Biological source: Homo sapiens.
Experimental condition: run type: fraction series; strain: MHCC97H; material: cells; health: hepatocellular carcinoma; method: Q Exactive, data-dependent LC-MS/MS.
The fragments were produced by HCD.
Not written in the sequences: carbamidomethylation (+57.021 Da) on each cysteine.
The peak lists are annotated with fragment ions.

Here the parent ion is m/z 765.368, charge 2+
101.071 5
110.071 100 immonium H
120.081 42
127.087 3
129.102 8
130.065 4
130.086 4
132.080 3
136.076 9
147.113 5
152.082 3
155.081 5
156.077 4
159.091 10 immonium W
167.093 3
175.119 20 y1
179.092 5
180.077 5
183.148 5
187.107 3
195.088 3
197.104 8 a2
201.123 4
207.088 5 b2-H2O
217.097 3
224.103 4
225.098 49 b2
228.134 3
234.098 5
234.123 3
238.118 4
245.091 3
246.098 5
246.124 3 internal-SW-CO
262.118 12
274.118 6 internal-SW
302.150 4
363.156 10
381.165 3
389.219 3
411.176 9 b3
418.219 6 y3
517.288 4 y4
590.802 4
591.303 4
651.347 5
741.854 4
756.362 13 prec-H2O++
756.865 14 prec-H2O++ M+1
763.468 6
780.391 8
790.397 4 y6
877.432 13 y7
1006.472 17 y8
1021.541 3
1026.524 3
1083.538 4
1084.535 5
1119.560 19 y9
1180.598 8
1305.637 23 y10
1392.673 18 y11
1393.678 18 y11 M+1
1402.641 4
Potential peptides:
1) HSWLESCIVGWR	99%
PTMs: only the fixed ones
Elemental formula: C69H100N20O18S
Calculated mass: 1528.7245 Da
Matched intensity: 60%
Backbone bonds with an ion: 9 of 11
Protein match: Mannose-1-phosphate guanylyltransferase catalytic subunit beta (GMPPB, Q9Y5P6)
Observed mass: 1528.721 Da
Order not fixed by the main ion series: C7-I8, G10-W11